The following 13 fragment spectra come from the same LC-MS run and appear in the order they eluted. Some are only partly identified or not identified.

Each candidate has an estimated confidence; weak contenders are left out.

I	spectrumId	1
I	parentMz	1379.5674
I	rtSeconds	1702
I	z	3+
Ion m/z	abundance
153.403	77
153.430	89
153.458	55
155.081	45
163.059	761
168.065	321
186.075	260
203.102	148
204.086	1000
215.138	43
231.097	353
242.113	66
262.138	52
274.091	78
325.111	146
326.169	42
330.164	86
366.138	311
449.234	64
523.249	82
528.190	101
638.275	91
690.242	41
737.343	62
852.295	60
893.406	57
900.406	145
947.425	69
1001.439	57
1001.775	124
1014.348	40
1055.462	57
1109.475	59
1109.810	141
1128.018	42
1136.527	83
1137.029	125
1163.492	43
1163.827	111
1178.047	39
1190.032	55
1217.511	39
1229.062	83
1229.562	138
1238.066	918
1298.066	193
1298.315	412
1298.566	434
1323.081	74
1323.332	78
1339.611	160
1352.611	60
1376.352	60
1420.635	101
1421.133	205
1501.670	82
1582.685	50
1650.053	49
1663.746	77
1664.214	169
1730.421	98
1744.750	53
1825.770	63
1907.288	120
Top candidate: ELEGMAGNKNNTIYVDNFDK carrying about 1865 Da of N-glycan of unsettled composition, good, 90%
Observed mass: 4135.680 Da
Peak assignments:
  262.138 y2 +DK
  523.249 y4 +NF
  638.275 y5 +D
  737.343 y6 +V
  900.406 y7 +Y
  215.138 a2
  168.065 HexNAc-2H2O
  186.075 HexNAc-H2O
  204.086 HexNAc
  366.138 HexHexNAc
  528.190 Hex2HexNAc
  893.406 Y2 3+
  947.425 Y3 3+
  1001.439 Y4 3+
  1055.462 Y5 3+
  1136.527 Y0 2+
  1238.066 Y1 2+
  1339.611 Y2 2+
  1420.635 Y3 2+
  1501.670 Y4 2+
  1582.685 Y5 2+
  1001.775 Y4 3+ iso1
  1137.029 Y0 2+ iso1
  1421.133 Y3 2+ iso1

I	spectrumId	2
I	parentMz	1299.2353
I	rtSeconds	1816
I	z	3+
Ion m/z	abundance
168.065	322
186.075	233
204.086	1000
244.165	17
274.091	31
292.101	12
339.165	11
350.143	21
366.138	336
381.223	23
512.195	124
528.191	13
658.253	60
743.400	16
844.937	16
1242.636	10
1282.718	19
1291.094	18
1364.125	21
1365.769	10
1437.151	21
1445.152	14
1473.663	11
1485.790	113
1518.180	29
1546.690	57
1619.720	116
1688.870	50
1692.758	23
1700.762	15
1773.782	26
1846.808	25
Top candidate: AEFNITLIHPK with an N-glycan of about 2612 Da, composition not settled, taking the precursor as the M+1 isotope peak, good, 90%
Observed mass: 3894.684 Da
Peak assignments:
  244.165 y2 +PK
  381.223 y3 +H
  168.065 HexNAc-2H2O
  186.075 HexNAc-H2O
  204.086 HexNAc
  274.091 NeuAc-H2O
  292.101 NeuAc
  366.138 HexHexNAc
  512.195 HexHexNAcFuc
  528.191 Hex2HexNAc
  743.400 Y1 2+
  844.937 Y2 2+
  1282.718 Y0
  1485.790 Y1
  1688.870 Y2

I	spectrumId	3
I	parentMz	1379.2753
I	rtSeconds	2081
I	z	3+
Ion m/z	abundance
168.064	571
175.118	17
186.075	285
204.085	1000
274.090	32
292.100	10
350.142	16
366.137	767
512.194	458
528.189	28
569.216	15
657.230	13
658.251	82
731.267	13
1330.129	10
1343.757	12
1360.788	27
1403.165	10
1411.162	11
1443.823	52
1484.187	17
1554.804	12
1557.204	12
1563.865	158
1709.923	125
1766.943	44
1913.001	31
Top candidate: no confident match
Observed mass: 4134.804 Da

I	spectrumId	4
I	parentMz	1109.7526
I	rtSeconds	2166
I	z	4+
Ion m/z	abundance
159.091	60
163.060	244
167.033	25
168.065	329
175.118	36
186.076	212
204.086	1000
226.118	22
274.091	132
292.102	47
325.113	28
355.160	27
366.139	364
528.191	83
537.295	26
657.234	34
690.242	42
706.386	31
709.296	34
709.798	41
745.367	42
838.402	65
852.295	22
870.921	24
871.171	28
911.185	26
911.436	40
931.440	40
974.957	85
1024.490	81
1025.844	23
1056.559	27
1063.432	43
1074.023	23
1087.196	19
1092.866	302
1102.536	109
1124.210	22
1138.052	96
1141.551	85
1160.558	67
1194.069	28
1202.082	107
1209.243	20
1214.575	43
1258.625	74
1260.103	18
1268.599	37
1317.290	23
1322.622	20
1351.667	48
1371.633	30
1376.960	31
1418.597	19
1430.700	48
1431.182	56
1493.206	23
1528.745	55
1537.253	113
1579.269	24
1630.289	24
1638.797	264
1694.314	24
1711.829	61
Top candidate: VNGTWLQAGVVSWGEGC(+57.02)AQPNRPGIYTR, glycosylated (about 1362 Da of glycan, composition uncertain), good, 90%
Observed mass: 4434.981 Da
Peak assignments:
  175.118 y1 +R
  706.386 y6
  537.295 y9 2+ +PNR
  745.367 y13 2+
  838.402 y15 2+ +GE
  931.440 y16 2+ +W
  974.957 y17 2+ +S
  1024.490 y18 2+ +V
  1074.023 y19 2+ +V
  1102.536 y20 2+ +G
  1138.052 y21 2+ +A
  1202.082 y22 2+ +Q
  1258.625 y23 2+ +L
  1351.667 y24 2+ +W
  1430.700 y26 2+ +GT
  1056.559 y9-NH3
  355.160 b4-NH3
  168.065 HexNAc-2H2O
  186.076 HexNAc-H2O
  204.086 HexNAc
  366.139 HexHexNAc
  528.191 Hex2HexNAc
  911.185 Y3 4+
  1092.866 Y1 3+
  1141.551 Y1+Fuc 3+
  1160.558 Y2 3+
  1209.243 Y2+Fuc 3+
  1214.575 Y3 3+
  1268.599 Y4 3+
  1537.253 Y0 2+
  1638.797 Y1 2+
  1711.829 Y1+Fuc 2+
  226.118 internal QP
  159.091 imm W
  911.436 Y3 4+ iso1

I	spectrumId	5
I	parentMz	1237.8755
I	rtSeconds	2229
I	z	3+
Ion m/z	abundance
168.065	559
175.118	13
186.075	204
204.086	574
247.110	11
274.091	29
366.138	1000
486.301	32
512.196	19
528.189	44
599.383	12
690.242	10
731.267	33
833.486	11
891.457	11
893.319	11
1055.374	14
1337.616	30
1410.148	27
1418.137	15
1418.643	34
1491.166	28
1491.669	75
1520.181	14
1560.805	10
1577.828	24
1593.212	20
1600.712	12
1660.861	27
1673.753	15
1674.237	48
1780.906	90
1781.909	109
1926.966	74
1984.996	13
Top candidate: MIEN(+2133.77)GSLSFLPTLR, good, 90%
Molecular formula: C152H251N23O80S; Observed mass: 3710.605 Da; Order not shown by the fragments: M1-L7, S8-F9, P11-L13
Peak assignments:
  175.118 y1 +R
  486.301 y4 +PTL
  599.383 y5 +L
  833.486 y7 +SF
  168.065 HexNAc-2H2O
  186.075 HexNAc-H2O
  204.086 HexNAc
  366.138 HexHexNAc
  512.196 HexHexNAcFuc
  528.189 Hex2HexNAc
  1577.828 Y0
  1780.906 Y1
  1926.966 Y1+Fuc
  1781.909 Y1 iso1

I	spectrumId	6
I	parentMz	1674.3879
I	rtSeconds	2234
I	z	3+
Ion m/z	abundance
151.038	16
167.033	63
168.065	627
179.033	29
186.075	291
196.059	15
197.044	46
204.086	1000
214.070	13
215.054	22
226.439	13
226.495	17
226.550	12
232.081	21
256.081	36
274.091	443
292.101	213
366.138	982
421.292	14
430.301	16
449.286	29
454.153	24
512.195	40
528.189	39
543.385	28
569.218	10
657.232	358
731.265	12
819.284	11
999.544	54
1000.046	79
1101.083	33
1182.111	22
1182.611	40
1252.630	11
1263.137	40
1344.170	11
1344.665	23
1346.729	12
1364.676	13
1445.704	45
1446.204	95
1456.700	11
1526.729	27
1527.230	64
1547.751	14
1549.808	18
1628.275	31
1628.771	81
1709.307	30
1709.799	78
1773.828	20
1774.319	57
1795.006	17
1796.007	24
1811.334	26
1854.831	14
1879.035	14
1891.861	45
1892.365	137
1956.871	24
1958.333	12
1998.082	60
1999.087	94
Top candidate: VVLHPNYSQVDIGLIK plus an N-glycan near 3226 Da; its composition is open, good, 90%
Observed mass: 5020.142 Da
Peak assignments:
  430.301 y4
  543.385 y5 +I
  1346.729 y12
  449.286 b4
  1252.630 b11
  421.292 a4
  168.065 HexNAc-2H2O
  186.075 HexNAc-H2O
  204.086 HexNAc
  274.091 NeuAc-H2O
  292.101 NeuAc
  366.138 HexHexNAc
  528.189 Hex2HexNAc
  657.232 HexHexNAcNeuAc
  999.544 Y1 2+
  1101.083 Y2 2+
  1182.111 Y3 2+
  1263.137 Y4 2+
  1344.170 Y5 2+
  1795.006 Y0
  1998.082 Y1
  1000.046 Y1 2+ iso1
  1182.611 Y3 2+ iso1
  1344.665 Y5 2+ iso1
  1796.007 Y0 iso1
  1999.087 Y1 iso1

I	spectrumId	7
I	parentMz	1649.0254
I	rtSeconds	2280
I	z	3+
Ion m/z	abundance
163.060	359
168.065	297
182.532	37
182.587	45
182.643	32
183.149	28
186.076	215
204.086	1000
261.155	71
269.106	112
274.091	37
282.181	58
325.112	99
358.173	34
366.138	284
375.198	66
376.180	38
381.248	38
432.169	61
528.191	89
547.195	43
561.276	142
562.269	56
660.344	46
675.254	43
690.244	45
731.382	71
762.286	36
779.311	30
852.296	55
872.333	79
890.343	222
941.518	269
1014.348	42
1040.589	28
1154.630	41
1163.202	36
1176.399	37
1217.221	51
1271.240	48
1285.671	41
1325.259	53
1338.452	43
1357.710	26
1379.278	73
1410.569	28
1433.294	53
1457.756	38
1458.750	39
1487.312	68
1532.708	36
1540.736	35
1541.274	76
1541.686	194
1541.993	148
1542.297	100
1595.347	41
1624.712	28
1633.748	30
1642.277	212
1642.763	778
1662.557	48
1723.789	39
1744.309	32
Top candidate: no confident match
Observed mass: 4944.054 Da

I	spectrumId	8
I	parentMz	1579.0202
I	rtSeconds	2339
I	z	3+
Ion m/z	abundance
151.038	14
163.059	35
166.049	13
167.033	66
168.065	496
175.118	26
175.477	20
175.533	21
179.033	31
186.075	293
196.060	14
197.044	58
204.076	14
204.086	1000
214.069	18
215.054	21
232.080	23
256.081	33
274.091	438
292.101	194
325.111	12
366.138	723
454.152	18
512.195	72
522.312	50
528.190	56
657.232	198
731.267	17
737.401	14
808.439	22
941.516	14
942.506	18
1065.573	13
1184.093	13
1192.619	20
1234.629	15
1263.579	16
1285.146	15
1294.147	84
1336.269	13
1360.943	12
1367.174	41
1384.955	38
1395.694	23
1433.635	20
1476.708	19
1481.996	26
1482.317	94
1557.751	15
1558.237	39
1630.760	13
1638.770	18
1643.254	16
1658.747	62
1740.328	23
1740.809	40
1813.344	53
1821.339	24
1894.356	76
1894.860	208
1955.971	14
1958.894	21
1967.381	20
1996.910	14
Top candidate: none found
Observed mass: 4734.039 Da

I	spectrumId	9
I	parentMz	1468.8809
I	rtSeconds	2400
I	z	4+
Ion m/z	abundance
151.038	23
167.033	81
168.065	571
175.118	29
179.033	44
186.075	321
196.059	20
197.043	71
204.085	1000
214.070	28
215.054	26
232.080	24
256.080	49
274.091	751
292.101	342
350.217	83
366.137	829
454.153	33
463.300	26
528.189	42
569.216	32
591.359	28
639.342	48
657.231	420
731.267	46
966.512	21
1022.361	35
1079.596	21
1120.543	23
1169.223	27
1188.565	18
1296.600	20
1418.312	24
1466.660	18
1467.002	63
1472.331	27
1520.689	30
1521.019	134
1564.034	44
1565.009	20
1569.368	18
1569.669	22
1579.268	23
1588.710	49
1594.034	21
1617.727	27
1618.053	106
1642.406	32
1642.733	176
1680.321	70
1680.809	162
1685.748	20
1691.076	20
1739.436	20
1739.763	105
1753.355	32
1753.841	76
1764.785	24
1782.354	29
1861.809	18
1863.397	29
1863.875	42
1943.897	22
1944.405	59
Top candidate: VIHLQFNNIASITDDTFC(+57.02)KAN(+2715.96)DTSYIR, good, 90%
Molecular formula: C242H383N45O120S; Observed mass: 5871.494 Da; Order not shown by the fragments: V1-H3, F6-N8, A10-D22, T23-I26
Peak assignments:
  175.118 y1 +R
  639.342 y5
  350.217 b3 +VIH
  463.300 b4 +L
  591.359 b5 +Q
  966.512 b8 +FNN
  1079.596 b9 +I
  168.065 HexNAc-2H2O
  186.075 HexNAc-H2O
  204.085 HexNAc
  274.091 NeuAc-H2O
  292.101 NeuAc
  366.137 HexHexNAc
  528.189 Hex2HexNAc
  657.231 HexHexNAcNeuAc
  1120.543 Y1 3+
  1169.223 Y1+Fuc 3+
  1943.897 Y4 2+
  1944.405 Y4 2+ iso1

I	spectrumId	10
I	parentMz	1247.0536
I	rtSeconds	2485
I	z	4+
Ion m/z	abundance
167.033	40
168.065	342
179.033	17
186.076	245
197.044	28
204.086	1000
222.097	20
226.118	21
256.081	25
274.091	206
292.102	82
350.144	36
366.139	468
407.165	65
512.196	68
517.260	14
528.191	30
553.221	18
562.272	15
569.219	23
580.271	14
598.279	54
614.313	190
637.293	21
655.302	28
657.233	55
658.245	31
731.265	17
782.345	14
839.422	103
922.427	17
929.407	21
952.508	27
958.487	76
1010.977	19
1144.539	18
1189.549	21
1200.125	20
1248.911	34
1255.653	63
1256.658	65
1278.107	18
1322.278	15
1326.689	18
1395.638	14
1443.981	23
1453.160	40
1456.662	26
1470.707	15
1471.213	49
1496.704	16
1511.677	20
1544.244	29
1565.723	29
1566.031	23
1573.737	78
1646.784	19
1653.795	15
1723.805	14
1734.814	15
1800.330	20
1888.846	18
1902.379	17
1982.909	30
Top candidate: not identified
Observed mass: 4984.185 Da

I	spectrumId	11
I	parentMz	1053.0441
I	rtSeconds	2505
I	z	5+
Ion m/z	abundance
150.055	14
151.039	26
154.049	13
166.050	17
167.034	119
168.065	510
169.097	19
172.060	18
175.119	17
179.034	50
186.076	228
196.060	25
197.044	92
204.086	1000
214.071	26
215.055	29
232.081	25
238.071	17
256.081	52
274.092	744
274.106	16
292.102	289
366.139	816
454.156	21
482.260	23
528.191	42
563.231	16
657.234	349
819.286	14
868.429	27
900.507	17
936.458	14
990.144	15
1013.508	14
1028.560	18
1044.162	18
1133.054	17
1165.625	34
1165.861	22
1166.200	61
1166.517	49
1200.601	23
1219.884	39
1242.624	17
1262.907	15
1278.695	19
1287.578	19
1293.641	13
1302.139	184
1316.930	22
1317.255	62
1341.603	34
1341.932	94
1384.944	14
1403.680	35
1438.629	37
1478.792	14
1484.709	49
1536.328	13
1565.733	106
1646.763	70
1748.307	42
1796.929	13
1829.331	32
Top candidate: FN(+2861.00)LTETSEAEIHQSFQHLLR, good, 90%
Molecular formula: C215H338N38O113; Observed mass: 5260.184 Da; Order not shown by the fragments: F1-L3, T4-E8, A9-E10, S14-L19
Peak assignments:
  175.119 y1 +R
  900.507 y7
  1028.560 y8 +Q
  1165.625 y9 +H
  1278.695 y10 +I
  1478.792 y12 +AE
  1013.508 y17 2+
  168.065 HexNAc-2H2O
  186.076 HexNAc-H2O
  204.086 HexNAc
  274.092 NeuAc-H2O
  292.102 NeuAc
  366.139 HexHexNAc
  528.191 Hex2HexNAc
  657.234 HexHexNAcNeuAc
  868.429 Y1 3+
  990.144 Y3 3+
  1044.162 Y4 3+
  1200.601 Y0 2+
  1302.139 Y1 2+
  1403.680 Y2 2+
  1484.709 Y3 2+
  1565.733 Y4 2+
  1646.763 Y5 2+

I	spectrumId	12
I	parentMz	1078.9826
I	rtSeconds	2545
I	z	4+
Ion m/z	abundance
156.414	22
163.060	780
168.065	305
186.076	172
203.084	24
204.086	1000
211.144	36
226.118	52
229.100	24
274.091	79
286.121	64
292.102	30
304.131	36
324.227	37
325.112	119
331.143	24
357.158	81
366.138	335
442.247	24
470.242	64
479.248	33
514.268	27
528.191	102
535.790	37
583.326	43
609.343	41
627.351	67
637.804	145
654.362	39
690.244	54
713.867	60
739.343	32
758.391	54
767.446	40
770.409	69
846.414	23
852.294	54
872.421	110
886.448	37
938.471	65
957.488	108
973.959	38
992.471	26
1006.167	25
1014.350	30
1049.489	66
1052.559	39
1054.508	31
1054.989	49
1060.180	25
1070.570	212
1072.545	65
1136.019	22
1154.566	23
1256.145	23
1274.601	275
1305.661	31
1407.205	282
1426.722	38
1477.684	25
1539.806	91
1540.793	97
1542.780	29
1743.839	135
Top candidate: MATPLLMQALPMGALPQGPMQNATK plus an N-glycan near 1703 Da; its composition is open, good, 90%
Observed mass: 4311.901 Da
Peak assignments:
  846.414 y8
  203.084 b2 +MA
  304.131 b3 +T
  514.268 b5 +PL
  627.351 b6 +L
  758.391 b7 +M
  886.448 b8 +Q
  957.488 b9 +A
  1070.570 b10 +L
  1426.722 b14
  1539.806 b15 +L
  286.121 b3-H2O
  609.343 b6-H2O
  1052.559 b10-H2O
  168.065 HexNAc-2H2O
  186.076 HexNAc-H2O
  204.086 HexNAc
  366.138 HexHexNAc
  528.191 Hex2HexNAc
  938.471 Y1 3+
  1006.167 Y2 3+
  1060.180 Y3 3+
  1305.661 Y0 2+
  1407.205 Y1 2+
  211.144 internal PL
  226.118 internal PQ
  229.100 internal PM
  324.227 internal PLL
  331.143 internal MQA
  357.158 internal PMQ
  470.242 internal PMGAL
  583.326 internal PLLMQ
  654.362 internal PLLMQA

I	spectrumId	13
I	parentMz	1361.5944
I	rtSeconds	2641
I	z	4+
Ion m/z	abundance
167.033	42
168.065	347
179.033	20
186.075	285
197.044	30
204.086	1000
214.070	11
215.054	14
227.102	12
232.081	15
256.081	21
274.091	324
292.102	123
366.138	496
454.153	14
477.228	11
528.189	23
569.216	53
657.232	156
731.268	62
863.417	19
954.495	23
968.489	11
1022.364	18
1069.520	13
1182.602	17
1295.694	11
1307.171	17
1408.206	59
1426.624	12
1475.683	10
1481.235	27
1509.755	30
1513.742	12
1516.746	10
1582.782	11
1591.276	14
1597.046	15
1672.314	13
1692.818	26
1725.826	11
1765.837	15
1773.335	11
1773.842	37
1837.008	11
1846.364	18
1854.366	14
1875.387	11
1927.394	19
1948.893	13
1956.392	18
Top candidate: AFEN(+2831.03)VTDLQWLILDHNLLENSK, good, 90%
Molecular formula: C227H360N38O114; Observed mass: 5442.348 Da; Order not shown by the fragments: A1-L11, H15-L18, E19-K22
Peak assignments:
  477.228 y4
  954.495 y8
  1069.520 y9 +D
  1182.602 y10 +L
  1295.694 y11 +I
  168.065 HexNAc-2H2O
  186.075 HexNAc-H2O
  204.086 HexNAc
  274.091 NeuAc-H2O
  292.102 NeuAc
  366.138 HexHexNAc
  528.189 Hex2HexNAc
  657.232 HexHexNAcNeuAc
  1408.206 Y1 2+
  1481.235 Y1+Fuc 2+
  1509.755 Y2 2+
  1582.782 Y2+Fuc 2+

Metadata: Digestion: trypsin. Fragmented using HCD.